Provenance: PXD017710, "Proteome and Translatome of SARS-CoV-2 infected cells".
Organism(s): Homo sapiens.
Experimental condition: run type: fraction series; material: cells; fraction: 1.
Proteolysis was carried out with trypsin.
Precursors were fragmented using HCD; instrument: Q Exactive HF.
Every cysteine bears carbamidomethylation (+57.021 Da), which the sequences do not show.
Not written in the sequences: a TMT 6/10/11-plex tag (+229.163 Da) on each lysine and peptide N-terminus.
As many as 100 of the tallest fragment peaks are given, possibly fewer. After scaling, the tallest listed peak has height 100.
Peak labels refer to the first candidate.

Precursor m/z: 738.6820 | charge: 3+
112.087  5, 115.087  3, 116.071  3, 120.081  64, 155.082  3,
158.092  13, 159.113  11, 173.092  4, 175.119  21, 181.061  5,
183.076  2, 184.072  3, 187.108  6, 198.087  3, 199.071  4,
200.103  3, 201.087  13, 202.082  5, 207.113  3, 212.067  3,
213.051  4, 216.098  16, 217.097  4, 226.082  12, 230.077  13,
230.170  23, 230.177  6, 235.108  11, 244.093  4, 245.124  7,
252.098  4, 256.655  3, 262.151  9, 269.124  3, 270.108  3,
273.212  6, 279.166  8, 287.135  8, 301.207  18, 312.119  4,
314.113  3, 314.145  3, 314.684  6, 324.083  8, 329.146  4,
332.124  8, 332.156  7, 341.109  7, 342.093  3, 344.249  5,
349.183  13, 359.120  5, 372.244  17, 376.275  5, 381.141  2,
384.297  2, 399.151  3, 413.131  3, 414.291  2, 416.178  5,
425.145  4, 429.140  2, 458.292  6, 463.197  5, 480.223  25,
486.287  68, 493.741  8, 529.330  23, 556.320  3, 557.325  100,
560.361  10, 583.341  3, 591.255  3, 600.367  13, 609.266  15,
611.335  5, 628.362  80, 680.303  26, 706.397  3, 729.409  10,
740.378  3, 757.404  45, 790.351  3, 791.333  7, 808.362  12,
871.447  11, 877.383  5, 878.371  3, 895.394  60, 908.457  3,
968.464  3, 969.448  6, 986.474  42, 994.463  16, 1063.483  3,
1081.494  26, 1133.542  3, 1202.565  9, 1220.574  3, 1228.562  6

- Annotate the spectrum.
  y1 +R at 175.12, y2 +S at 262.15, y3 +S at 349.18, y4 +M at 480.22, y5 +E at 609.27, y6 +A at 680.30, y7 +Q at 808.36, y8 +S at 895.39, y9 +V at 994.46, y10 +S at 1081.49, y11 +F at 1228.56, b1 +A at 301.21, b2 +A at 372.24, b3 +N at 486.29, b4 +A at 557.33, b5 +A at 628.36, b6 +E at 757.40, b7 +N at 871.45, b8 +D at 986.47, b9 +F at 1133.54, b10 +S at 1220.57, y1-NH3 at 158.09, y2-NH3 at 245.12, y3-NH3 at 332.16, y4-NH3 at 463.20, y5-H2O at 591.26, y7-H2O at 790.35, y7-NH3 at 791.33, y8-H2O at 877.38, y8-NH3 at 878.37, y10-H2O at 1063.48, b5-NH3 at 611.34, b6-NH3 at 740.38, b8-H2O at 968.46, b8-NH3 at 969.45, b10-H2O at 1202.57, a1 at 273.21, a2 at 344.25, a3 at 458.29, a4 at 529.33, a5 at 600.37, a6 at 729.41, int(SV-CO) at 159.11, int(AE-CO) at 173.09, int(AE-H2O) at 183.08, int(SV) at 187.11, int(SQ-H2O) at 198.09, int(QA) at 200.10, int(AE) at 201.09, int(ND-CO) at 202.08, int(FS-CO) at 207.11, int(SQ) at 216.10, int(FS-H2O) at 217.10, int(EN-H2O) at 226.08, int(ND) at 230.08, int(FS) at 235.11, int(EN) at 244.09, int(SQA-H2O) at 269.12, int(SQA) at 287.14, int(QAE) at 329.15, int(END-H2O) at 341.11, int(END) at 359.12, int(SQAE) at 416.18, imm(R-NH3) at 112.09, imm(F) at 120.08, whole tag at 230.17

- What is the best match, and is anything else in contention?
  AANAAENDFSVSQAEMSSR
Assignment confidence: very high

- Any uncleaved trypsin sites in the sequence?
  No missed cleavages.